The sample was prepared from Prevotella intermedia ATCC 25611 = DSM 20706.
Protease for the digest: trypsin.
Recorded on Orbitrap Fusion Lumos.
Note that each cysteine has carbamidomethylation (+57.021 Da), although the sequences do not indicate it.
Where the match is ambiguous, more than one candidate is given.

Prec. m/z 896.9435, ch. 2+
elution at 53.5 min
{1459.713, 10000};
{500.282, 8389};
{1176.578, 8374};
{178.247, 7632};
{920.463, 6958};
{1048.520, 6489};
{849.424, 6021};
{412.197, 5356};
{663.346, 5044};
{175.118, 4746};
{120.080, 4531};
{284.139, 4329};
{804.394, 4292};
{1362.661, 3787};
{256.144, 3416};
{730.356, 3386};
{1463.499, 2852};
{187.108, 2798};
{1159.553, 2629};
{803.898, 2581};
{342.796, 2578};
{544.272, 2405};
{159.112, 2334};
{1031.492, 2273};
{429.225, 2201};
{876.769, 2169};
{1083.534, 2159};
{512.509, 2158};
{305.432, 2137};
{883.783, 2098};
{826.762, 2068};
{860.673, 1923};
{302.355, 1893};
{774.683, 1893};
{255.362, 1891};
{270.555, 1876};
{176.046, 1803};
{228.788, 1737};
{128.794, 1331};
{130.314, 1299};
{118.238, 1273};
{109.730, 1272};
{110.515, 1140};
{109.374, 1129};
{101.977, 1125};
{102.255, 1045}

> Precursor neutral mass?
Using (m/z − 1.00728) × 2, the mass is 1791.872 Da.

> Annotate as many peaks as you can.
1459.713: y11, 500.282: y4, 1176.578: y9, 920.463: y7, 1048.520: y8, 849.424: y6, 412.197: PWQ internal, 663.346: y5, 175.118: y1, 120.080: immonium F, 284.139: PW internal, 804.394: y12(2+) M+1, 1362.661: y10, 256.144: PW-CO internal, 730.356: y11(2+), 187.108: b2, 1159.553: y9-NH3, 803.898: y12(2+), 159.112: a2, 1031.492: y8-NH3

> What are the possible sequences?
SVFPWQQAWYPIDR
Reliability: 0.99

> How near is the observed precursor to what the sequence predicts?
The calculated m/z comes out at 896.9439, for an error of -0.5 ppm.

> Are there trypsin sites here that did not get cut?
It has none.

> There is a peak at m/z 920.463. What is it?
m/z 920.463 = y7; the last 7 residues (AWYPIDR), charge 1+.

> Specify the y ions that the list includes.
y1, y4, y5, y6, y7, y8, y9, y10, y11 and y12.